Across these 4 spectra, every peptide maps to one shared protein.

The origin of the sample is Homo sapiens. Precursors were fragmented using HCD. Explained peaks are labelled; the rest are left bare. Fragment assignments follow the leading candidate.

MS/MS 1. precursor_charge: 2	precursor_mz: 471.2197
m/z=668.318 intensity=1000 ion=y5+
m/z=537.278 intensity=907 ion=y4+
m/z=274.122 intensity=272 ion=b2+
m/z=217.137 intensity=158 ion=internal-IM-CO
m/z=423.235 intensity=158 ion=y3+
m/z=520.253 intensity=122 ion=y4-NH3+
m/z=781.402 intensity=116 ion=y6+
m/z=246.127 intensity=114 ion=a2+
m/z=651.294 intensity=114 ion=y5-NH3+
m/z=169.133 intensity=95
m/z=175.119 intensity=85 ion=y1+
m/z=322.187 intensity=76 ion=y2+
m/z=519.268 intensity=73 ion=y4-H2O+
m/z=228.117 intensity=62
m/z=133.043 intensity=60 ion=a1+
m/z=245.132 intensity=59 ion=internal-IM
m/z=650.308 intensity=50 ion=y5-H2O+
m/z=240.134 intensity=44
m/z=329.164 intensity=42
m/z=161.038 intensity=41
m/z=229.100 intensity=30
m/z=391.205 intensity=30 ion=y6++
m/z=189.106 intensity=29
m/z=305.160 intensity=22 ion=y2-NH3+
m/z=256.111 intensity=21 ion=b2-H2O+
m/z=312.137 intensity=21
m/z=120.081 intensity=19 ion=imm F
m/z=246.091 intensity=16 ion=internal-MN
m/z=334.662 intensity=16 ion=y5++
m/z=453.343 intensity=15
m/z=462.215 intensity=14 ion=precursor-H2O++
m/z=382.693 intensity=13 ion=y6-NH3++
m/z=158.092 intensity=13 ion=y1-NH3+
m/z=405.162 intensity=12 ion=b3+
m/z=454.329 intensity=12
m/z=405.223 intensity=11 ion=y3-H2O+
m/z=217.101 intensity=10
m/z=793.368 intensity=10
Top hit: C[Carbamidomethyl]IMNTFR [99%]

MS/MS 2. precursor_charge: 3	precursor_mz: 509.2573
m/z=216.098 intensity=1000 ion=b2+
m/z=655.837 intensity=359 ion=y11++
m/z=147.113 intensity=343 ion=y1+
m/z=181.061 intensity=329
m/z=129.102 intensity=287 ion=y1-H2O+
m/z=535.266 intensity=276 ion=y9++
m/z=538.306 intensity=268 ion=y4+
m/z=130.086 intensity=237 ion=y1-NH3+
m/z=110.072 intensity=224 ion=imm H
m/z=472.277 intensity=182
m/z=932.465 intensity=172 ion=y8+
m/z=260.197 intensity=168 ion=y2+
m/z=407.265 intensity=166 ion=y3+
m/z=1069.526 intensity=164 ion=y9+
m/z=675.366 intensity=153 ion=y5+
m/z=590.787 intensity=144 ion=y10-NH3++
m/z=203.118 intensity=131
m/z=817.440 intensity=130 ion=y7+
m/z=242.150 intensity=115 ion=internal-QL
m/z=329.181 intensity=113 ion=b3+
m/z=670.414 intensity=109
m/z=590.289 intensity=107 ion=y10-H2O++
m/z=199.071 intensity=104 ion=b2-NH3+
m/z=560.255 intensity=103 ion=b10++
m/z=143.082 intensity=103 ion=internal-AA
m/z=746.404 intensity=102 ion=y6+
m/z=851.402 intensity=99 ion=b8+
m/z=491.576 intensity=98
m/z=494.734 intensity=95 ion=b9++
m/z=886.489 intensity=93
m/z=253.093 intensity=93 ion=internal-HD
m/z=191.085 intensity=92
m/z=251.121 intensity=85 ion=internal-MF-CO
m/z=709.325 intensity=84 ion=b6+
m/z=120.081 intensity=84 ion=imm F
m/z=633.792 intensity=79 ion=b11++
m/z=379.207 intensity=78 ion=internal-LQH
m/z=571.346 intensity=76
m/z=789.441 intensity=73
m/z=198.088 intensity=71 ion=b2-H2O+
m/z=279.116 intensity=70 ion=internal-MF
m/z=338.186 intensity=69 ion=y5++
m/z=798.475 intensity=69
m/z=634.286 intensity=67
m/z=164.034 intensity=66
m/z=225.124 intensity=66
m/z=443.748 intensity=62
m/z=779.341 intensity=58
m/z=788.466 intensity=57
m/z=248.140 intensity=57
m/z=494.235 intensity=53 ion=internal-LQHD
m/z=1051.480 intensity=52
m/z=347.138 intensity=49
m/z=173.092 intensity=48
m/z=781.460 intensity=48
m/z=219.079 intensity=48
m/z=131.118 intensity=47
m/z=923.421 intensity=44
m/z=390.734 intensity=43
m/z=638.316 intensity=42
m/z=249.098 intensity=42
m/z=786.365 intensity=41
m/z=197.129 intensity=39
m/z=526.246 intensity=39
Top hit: SQLQHDAAHMFIK [99%]

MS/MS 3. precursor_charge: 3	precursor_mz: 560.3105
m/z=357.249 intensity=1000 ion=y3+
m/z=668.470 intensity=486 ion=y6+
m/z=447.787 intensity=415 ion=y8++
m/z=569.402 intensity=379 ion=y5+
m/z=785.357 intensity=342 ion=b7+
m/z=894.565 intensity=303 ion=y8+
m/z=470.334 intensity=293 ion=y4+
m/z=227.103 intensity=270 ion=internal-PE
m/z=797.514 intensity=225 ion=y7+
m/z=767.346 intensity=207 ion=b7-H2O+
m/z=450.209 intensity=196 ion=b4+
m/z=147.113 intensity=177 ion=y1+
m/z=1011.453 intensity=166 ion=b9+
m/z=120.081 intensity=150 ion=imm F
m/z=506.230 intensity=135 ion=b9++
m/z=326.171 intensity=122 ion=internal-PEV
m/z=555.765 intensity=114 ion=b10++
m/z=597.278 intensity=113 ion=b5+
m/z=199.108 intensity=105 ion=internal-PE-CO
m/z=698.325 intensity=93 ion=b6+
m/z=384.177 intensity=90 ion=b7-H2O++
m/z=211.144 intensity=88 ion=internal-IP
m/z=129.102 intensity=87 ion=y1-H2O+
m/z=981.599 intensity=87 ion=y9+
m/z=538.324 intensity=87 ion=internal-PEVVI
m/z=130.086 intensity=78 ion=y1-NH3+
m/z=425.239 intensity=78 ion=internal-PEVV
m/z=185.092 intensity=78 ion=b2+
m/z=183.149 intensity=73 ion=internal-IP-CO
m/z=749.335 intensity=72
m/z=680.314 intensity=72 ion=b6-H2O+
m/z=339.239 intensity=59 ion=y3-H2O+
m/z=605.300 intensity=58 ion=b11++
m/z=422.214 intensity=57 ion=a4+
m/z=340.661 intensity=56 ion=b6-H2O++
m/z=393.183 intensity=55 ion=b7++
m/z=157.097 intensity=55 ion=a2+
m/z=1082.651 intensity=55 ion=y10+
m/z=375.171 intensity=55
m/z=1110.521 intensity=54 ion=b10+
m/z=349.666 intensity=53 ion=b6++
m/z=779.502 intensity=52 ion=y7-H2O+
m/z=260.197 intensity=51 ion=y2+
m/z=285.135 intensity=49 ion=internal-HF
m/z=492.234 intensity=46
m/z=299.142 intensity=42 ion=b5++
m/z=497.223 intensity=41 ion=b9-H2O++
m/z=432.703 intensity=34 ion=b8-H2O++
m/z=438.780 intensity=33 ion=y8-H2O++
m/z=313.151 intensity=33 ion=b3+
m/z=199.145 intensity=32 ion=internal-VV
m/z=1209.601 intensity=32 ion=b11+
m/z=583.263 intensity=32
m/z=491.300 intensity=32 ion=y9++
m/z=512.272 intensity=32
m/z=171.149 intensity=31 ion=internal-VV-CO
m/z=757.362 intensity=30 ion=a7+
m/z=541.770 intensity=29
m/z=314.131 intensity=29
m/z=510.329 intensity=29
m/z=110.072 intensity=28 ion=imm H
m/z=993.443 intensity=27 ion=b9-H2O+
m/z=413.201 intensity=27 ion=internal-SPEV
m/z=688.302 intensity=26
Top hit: PSQHFTSPEVVIPLK [99%]

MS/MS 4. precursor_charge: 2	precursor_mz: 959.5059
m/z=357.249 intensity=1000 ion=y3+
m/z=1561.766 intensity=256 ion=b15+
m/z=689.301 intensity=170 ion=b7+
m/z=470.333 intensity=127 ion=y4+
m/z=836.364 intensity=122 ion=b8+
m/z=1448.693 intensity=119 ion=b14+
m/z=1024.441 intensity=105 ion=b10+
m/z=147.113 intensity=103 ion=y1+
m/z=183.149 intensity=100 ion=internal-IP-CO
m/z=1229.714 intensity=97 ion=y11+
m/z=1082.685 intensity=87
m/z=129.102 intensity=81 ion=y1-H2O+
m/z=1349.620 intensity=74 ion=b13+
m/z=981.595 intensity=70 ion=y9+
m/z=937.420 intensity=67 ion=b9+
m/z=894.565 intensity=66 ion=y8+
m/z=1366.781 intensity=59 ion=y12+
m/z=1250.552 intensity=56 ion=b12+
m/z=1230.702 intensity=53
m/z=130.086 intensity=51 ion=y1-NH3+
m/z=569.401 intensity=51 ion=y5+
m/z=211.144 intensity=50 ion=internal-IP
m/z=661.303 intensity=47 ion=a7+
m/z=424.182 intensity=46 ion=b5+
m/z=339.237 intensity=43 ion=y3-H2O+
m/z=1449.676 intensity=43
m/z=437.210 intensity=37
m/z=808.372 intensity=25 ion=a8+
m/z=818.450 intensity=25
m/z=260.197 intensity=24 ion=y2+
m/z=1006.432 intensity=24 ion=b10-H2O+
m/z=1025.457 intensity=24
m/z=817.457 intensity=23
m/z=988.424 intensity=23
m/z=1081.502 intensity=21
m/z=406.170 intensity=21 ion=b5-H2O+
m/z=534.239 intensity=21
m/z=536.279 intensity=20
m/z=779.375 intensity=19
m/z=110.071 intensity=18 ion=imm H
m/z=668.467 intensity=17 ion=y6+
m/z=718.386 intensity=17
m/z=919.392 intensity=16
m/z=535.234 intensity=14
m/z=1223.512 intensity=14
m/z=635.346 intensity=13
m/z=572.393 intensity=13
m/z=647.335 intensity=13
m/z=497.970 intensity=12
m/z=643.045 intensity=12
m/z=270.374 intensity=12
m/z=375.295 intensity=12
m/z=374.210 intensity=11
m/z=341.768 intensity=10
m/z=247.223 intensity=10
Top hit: [Gln->pyro-Glu]-QAGPSQHFTSPEVVIPLK [99%]

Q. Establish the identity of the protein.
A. Disintegrin and metalloproteinase domain-containing protein 21 (ADAM21, Q9UKJ8).

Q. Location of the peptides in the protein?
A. QAGPSQHFTSPEVVIPLK (30-47), PSQHFTSPEVVIPLK (33-47), SQLQHDAAHMFIK (288-300), CIMNTFR (363-369).

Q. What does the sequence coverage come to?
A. 38 of its 722 residues (5%).